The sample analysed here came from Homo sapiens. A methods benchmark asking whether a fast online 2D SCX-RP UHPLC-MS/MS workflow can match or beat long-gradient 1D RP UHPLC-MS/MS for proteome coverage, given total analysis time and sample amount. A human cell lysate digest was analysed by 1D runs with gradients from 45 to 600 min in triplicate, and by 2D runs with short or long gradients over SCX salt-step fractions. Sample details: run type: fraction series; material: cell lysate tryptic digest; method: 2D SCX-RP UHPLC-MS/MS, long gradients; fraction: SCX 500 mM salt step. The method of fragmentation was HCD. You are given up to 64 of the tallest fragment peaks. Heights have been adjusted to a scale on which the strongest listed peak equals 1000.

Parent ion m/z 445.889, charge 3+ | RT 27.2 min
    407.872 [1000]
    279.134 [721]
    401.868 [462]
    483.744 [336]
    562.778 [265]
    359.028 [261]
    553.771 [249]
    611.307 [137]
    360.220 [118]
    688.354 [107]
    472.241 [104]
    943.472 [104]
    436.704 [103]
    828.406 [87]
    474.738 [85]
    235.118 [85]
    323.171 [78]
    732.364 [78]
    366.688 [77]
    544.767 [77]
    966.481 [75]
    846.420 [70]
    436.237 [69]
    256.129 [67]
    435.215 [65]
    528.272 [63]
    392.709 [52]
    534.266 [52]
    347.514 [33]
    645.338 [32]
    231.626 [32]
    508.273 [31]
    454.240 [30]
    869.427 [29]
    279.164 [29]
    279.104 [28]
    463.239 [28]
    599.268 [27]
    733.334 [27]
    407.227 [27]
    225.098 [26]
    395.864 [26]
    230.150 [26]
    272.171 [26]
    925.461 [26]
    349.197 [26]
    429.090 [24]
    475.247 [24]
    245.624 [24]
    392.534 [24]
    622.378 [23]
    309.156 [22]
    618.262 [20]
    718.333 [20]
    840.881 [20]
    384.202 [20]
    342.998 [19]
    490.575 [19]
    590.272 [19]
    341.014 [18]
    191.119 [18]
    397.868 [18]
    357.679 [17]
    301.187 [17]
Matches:
- [+43.0058]-APGTPHSHTKPY | confident, 99%
Chemical formula: C59H86N18O18
Source protein: Large ribosomal subunit protein eL18 (RPL18, Q07020)
Organism: Homo sapiens
Ions assigned: PGT internal (256.129), y2 (279.134), y5++ (323.171), y6-H2O++ (357.679), y6++ (366.688), y3 (407.227), y11+++ (407.872), y7++ (435.215), SHTK internal (454.240), y8-H2O++ (474.738), y8++ (483.744), y4 (508.273), y9++ (534.266), y10-H2O++ (553.771), y10++ (562.778), y11++ (611.307), y5 (645.338), PHSHTK internal (688.354), y6 (732.364), y7 (869.427), y8 (966.481)